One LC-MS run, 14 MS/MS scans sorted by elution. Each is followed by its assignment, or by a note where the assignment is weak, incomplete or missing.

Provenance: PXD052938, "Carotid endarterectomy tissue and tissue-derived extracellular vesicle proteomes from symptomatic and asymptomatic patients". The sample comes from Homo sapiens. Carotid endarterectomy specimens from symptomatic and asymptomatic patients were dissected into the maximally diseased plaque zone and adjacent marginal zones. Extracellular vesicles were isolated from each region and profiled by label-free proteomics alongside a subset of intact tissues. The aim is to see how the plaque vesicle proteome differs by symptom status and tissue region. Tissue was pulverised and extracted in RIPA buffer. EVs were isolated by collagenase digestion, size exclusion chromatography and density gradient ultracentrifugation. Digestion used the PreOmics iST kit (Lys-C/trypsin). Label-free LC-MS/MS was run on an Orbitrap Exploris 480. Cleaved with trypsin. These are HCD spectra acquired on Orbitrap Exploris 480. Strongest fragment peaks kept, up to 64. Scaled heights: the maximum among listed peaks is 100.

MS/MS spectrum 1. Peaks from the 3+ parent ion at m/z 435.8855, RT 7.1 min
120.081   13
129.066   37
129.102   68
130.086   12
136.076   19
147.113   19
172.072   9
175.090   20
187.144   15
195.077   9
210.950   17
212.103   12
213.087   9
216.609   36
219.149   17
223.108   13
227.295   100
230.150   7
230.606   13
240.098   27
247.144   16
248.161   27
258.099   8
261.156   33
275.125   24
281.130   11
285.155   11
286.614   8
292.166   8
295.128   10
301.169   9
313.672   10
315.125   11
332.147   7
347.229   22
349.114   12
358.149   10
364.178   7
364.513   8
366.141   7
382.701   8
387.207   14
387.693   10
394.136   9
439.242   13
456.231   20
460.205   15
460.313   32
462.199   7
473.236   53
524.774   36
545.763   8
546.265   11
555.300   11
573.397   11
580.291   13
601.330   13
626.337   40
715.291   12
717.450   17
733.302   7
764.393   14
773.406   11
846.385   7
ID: EQGNIYKPN(deam)NK
Posterior probability: 90%
Other candidates: EQGNIYKPNN(deam)K (confidence 10%)
These differ only in where the modification sits.
Fragment matches under the best match: 129.10 y1-18, 473.24 y4, 524.77 y9^2, 261.16 y2, 240.10 b2-18, 147.11 y1, 136.08 imm(Y), 764.39 y6, 580.29 y10-17^2, 601.33 y5, 439.24 y7^2, 130.09 y1-17, 285.16 int(GNI), 301.17 y5^2, 382.70 y6^2

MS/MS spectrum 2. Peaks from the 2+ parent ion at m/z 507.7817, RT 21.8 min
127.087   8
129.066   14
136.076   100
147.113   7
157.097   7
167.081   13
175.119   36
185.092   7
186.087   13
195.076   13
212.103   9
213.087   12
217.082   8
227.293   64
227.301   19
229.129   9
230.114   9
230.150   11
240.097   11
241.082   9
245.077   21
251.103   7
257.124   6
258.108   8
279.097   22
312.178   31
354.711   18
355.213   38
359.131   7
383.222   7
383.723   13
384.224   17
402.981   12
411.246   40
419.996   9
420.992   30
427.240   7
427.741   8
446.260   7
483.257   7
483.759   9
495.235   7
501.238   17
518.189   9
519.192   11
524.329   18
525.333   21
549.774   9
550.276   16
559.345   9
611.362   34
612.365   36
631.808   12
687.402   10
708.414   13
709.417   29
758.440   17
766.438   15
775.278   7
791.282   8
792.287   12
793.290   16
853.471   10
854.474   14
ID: AGGAAQLALDK
Posterior probability: 90%
Fragment matches: 758.44 y7, 129.07 b2, 186.09 b3, 687.40 y6, 559.35 y5, 229.13 a4, 147.11 y1, 446.26 y4, 257.12 b4

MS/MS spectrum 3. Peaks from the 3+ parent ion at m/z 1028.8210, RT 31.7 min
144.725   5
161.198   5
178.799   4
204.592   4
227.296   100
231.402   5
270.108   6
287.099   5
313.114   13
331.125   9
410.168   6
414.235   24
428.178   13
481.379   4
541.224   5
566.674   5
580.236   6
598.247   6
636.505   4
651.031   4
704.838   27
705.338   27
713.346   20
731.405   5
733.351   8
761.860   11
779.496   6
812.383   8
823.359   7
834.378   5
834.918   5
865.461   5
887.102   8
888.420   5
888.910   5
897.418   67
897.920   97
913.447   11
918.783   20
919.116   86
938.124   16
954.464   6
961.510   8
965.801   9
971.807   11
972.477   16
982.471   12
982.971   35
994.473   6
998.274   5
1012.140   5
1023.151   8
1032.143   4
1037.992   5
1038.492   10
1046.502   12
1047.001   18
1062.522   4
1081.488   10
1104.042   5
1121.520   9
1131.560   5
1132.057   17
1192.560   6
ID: GDTGPP(ox)GPQGLQGLP(ox)GTGGPP(ox)GENGKP(ox)GEP(ox)GPK
Posterior probability: 35%
Other candidates: other (confidence 65%)
Fragment matches: 897.92 y19^2 isotope, 897.42 y19^2, 705.34 y14^2 isotope, 704.84 y14^2, 414.24 y4, 713.35 y7, 1047.00 y22^2 isotope, 428.18 b5, 313.11 b4-18, 982.47 y21^2, 1046.50 y22^2, 761.86 y16^2, 1038.49 y22-17^2 isotope, 331.13 b4, 1121.52 b12, 812.38 y17^2, 1023.15 precursor-17^3, 733.35 y15^2, 823.36 b9, 580.24 b7-18, 598.25 b7, 410.17 b5-18, 888.91 y19-17^2, 1037.99 y22-17^2, 1131.56 y24^2, 541.22 b6, 888.42 y19-18^2

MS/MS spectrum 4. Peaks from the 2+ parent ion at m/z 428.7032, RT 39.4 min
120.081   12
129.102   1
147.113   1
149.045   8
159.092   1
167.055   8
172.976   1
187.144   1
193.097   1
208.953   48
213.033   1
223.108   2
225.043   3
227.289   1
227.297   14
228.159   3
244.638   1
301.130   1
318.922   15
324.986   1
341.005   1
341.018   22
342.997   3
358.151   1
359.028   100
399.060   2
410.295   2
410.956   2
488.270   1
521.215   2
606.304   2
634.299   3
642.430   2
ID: YHGYIFG
Posterior probability: 55%
Other candidates: other (confidence 45%)
Fragment matches: 120.08 imm(F), 634.30 b5, 521.22 b4, 606.30 a5, 223.11 y2, 301.13 b2, 358.15 b3

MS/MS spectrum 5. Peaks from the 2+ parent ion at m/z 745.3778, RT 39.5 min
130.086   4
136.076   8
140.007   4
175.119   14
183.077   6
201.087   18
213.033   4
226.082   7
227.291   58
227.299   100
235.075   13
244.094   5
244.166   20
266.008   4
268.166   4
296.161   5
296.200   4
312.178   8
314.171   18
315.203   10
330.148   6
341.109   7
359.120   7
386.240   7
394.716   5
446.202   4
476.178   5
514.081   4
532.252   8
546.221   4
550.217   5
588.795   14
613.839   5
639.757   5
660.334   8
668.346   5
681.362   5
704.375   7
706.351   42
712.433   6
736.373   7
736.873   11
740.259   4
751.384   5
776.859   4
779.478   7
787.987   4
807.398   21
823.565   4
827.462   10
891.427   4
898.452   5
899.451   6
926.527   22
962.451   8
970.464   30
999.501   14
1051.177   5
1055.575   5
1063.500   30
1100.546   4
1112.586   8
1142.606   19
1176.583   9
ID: unassigned

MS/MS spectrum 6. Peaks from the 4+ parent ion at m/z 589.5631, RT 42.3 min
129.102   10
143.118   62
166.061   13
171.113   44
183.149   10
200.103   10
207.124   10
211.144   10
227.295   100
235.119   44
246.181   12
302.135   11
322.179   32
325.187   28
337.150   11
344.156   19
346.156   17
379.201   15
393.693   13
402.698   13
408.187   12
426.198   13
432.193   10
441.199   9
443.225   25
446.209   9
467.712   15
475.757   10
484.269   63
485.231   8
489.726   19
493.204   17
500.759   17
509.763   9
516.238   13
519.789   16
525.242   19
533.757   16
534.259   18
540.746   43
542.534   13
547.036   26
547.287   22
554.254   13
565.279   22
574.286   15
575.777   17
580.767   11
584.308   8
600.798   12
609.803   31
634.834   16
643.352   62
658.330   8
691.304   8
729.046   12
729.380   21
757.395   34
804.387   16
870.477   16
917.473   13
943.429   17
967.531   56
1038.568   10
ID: VAPEEHPTLLTEAPLNPK(cm)ANR
Posterior probability: 35%
Other candidates: other (confidence 65%)
Fragment matches: 484.27 y8^2, 143.12 a2, 643.35 y5, 967.53 y8, 171.11 b2, 757.40 y6, 322.18 y5^2, 325.19 int(PLN), 547.04 y19^4, 547.29 y19^4 isotope, 729.38 y19^3 isotope, 493.20 int(PEEH), 870.48 y7, 634.83 y11^2, 519.79 y9^2, 379.20 y6^2, 729.05 y19^3, 302.14 int(TEA), 1038.57 y9, 475.76 y8-17^2, 691.30 int(PEEHPT), 584.31 y10^2

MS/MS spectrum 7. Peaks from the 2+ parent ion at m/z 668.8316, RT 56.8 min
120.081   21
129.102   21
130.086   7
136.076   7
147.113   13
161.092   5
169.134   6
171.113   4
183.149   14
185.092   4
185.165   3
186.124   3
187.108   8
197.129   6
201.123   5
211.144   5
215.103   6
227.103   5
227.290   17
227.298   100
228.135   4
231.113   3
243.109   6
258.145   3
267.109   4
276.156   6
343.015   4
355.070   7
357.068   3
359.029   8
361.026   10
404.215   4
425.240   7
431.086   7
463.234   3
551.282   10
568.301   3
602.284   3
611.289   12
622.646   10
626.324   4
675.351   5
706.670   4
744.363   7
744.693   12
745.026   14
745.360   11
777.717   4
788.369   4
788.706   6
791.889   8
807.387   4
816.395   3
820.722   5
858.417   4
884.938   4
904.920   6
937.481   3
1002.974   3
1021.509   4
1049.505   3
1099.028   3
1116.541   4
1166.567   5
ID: GITGYFFFQEK
Posterior probability: 85%
Other candidates: other (confidence 15%)
Fragment matches: 120.08 imm(F), 129.10 y1-18, 147.11 y1, 551.28 y4, 136.08 imm(Y), 130.09 y1-17, 276.16 y2, 404.22 y3, 171.11 b2, 258.15 y2-18

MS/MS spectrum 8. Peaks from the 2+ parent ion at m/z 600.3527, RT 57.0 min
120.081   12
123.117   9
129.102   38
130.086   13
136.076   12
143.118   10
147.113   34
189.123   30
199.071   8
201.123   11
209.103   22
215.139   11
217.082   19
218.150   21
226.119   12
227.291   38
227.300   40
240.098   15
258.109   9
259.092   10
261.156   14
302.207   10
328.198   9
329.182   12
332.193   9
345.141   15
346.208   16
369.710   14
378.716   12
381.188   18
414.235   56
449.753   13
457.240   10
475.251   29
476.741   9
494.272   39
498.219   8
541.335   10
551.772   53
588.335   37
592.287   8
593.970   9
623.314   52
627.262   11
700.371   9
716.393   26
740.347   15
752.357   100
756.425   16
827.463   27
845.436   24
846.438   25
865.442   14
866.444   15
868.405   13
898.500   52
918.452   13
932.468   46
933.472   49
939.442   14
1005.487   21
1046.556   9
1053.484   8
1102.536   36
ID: unidentified

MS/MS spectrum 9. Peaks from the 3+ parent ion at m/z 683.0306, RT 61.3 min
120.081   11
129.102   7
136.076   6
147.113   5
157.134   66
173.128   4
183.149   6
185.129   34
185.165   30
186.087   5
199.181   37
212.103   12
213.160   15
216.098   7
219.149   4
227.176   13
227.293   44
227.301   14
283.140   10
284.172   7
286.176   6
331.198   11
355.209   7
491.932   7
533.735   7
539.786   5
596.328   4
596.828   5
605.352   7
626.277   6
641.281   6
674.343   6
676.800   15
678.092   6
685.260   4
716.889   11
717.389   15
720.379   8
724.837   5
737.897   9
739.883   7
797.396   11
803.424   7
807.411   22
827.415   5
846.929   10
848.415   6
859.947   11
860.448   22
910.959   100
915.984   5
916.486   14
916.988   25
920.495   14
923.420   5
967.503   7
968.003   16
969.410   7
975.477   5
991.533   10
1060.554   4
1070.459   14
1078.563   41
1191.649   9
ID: none found

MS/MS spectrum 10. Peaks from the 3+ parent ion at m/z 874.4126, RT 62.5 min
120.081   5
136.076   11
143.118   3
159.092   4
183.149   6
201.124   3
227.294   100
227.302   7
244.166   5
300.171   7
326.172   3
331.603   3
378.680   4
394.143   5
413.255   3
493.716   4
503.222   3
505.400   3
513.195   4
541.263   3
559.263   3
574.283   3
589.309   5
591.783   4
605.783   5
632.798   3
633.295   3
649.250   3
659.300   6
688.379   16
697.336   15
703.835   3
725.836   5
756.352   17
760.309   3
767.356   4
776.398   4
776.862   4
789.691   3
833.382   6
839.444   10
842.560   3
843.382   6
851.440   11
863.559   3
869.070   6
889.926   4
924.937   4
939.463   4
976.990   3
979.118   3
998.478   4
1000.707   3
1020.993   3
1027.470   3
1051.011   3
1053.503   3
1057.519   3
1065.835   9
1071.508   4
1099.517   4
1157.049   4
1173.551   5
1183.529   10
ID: RGFEVVYM(ox)TEPIDEYC(cam)VQ(deam)QLK
Posterior probability: 45%
Other candidates: RGFEVVYM(ox)TEPIDEYC(cam)VQQ(deam)LK (confidence 35%); other (confidence 20%)
These differ only in where the modification sits.
Fragment matches under the best match: 688.38 b6, 697.34 y11^2, 851.44 b7, 136.08 imm(Y), 1183.53 y9, 300.17 y5-17^2, 833.38 b14-17^2, 120.08 imm(F), 605.78 b10-18^2, 589.31 b5, 776.40 y6, 939.46 y7, 998.48 b8, 1099.52 b9, 326.17 int(PID), 541.26 b9-18^2

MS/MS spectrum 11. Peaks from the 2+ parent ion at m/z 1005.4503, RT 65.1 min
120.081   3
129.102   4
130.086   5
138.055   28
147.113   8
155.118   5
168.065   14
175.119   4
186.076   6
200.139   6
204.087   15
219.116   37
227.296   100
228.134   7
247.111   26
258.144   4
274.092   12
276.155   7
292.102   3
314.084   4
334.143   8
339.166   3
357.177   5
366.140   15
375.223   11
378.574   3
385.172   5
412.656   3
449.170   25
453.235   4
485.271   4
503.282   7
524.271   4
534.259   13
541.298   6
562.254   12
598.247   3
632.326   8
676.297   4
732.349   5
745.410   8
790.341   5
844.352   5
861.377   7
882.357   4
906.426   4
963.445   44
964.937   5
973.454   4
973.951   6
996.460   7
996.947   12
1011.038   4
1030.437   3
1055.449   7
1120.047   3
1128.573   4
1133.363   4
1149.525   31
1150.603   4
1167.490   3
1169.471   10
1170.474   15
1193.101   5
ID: no reliable match

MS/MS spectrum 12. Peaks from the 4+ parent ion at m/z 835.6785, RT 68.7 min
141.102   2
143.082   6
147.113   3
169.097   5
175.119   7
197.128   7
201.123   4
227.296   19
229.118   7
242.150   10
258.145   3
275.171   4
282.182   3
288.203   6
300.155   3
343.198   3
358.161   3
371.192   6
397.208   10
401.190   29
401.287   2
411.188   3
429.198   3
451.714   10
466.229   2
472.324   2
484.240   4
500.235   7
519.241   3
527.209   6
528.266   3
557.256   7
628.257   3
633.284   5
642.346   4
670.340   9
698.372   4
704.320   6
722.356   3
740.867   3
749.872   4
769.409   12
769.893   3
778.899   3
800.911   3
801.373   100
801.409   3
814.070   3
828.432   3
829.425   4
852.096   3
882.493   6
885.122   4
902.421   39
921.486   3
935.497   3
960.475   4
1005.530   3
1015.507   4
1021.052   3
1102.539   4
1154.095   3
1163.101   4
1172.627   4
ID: unidentified

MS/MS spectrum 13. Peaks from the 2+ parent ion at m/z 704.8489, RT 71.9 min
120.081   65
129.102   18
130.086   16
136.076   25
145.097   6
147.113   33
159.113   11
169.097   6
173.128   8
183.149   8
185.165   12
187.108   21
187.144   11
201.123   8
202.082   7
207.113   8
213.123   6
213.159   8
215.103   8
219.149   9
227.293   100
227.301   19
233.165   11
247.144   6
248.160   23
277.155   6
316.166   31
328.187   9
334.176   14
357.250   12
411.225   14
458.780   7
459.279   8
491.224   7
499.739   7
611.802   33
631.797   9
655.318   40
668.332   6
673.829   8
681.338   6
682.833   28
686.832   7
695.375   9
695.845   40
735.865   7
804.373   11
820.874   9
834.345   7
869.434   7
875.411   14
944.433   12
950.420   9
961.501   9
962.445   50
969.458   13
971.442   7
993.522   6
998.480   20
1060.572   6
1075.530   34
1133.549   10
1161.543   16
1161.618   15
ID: VSFLSALEEYTK and a sodium ion in place of a proton (+21.982 Da), position not fixed by the fragments
Posterior probability: 90%
Fragment matches: 120.08 imm(F), 962.45 y8, 655.32 y11^2, 695.85 precursor-18^2, 1075.53 y9, 147.11 y1, 611.80 y10^2, 316.17 b3-18, 136.08 imm(Y), 248.16 y2, 187.11 b2, 998.48 b9, 129.10 y1-18, 1161.54 b10, 130.09 y1-17, 334.18 b3, 875.41 y7, 411.23 y3, 944.43 y8-18, 804.37 y6, 159.11 a2, 1133.55 a10, 173.13 int(LS-28), 201.12 int(LS), 169.10 b2-18

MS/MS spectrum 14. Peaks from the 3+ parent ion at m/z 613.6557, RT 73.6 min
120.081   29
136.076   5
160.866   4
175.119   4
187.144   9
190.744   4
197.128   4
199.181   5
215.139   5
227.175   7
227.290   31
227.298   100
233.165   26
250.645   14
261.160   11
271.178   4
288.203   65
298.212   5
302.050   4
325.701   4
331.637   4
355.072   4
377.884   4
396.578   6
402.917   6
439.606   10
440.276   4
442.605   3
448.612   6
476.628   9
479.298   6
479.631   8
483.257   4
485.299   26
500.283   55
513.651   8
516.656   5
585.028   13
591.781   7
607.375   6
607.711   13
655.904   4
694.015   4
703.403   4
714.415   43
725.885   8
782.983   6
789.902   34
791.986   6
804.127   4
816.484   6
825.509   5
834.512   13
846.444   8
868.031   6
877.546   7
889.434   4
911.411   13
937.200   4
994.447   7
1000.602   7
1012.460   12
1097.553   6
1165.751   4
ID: FLEQELETITIPDLR with a sodium ion in place of a proton (+21.982 Da) (unlocalised)
Posterior probability: 90%
Fragment matches: 288.20 y2, 500.28 y4, 714.42 y6, 789.90 y13^2, 120.08 imm(F), 233.17 a2, 250.65 y4^2, 911.41 b7, 1012.46 b8, 261.16 b2, 187.14 int(TI-28), 846.44 y14^2, 994.45 b8-18, 215.14 int(TI), 175.12 y1, 197.13 int(TI-18), 483.26 y4-17, 271.18 y2-17